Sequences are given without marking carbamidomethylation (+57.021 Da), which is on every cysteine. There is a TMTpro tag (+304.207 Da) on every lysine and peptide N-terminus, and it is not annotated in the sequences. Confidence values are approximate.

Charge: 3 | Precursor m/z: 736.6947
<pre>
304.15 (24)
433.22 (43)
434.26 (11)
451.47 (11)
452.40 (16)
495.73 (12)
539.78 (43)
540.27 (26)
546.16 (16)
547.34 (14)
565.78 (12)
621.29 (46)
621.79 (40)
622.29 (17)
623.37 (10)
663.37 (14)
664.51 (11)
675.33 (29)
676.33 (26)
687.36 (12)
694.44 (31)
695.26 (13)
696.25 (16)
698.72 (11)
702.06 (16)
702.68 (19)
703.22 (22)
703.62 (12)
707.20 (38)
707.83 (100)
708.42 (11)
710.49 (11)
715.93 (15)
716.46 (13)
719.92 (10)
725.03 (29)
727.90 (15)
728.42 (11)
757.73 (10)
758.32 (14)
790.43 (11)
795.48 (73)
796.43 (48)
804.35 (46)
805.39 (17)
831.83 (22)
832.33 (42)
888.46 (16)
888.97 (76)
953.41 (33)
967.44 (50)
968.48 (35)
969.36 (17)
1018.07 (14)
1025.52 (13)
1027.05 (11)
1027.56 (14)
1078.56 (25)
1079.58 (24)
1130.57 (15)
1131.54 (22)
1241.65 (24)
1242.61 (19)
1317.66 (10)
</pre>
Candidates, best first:
* FLETPDAYYEELEER [confident, 99%]
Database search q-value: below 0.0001 | Stretches of unproven order: L2-E3, P5-A7, E14-R15
Fragment assignments: y2 304.15, y3 433.22, y4 546.16, y5 675.33, y6 804.35, y7 967.44, y8 1130.57, y8^2 565.78, y11^2 707.20, b1 452.40, b3 694.44, b4 795.48, b7 1078.56, b7^2 539.78, b8 1241.65, b8^2 621.29, b11^2 832.33, b12^2 888.46, b13^2 953.41, y12^2 or b10-18^2 758.32, y3 13C 434.26, b3 13C 695.26, b4 13C 796.43, y6 13C 805.39, y7 13C 968.48, b8 13C 1242.61

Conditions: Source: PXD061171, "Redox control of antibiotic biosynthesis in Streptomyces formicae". Sampled organism(s): Streptomyces formicae. Recorded for this sample: material: whole-cell biomass; medium: SFM agar; time: 5 days growth. The protein sample was treated with trypsin for digestion. Instrument: Orbitrap Eclipse (fragmentation by CID). Fragment m/z values are accurate only to about 0.5.